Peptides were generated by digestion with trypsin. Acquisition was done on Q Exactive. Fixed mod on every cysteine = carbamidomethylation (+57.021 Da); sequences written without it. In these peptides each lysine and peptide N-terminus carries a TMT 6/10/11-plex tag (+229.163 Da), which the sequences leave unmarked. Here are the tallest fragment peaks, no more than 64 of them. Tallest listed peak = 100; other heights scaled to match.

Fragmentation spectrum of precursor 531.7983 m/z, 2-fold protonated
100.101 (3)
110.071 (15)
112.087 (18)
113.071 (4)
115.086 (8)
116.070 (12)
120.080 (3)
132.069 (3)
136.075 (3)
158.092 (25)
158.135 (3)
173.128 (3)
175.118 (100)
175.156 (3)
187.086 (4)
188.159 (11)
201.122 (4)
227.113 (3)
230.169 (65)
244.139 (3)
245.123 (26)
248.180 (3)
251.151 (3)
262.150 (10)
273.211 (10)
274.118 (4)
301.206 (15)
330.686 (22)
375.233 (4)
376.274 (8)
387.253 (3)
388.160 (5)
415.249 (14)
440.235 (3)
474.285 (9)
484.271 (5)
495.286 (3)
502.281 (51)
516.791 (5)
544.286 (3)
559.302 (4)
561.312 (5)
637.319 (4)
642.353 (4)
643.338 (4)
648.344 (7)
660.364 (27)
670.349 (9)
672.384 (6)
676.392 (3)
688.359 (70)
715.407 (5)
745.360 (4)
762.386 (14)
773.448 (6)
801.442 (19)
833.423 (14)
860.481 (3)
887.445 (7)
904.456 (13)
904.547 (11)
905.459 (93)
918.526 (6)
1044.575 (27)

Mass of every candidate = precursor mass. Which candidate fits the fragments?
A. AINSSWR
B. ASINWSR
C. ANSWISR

Option C.

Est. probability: 99%
Assigned peaks: 175.118 [y(1)], 262.150 [y(2)], 375.233 [y(3)], 561.312 [y(4)], 648.344 [y(5)], 762.386 [y(6)], 301.206 [b(1)], 415.249 [b(2)], 502.281 [b(3)], 688.359 [b(4)], 801.442 [b(5)], 158.092 [y(1)-17], 244.139 [y(2)-18], 245.123 [y(2)-17], 544.286 [y(4)-17], 745.360 [y(6)-17], 484.271 [b(3)-18], 670.349 [b(4)-18], 273.211 [a(1)], 387.253 [a(2)], 474.285 [a(3)], 660.364 [a(4)], 773.448 [a(5)], 173.128 [internal-IS-28], 201.122 [internal-IS], 274.118 [internal-SW], 388.160 [internal-NSW], 112.087 [Imm-R-17], 230.169 [cleaved tag]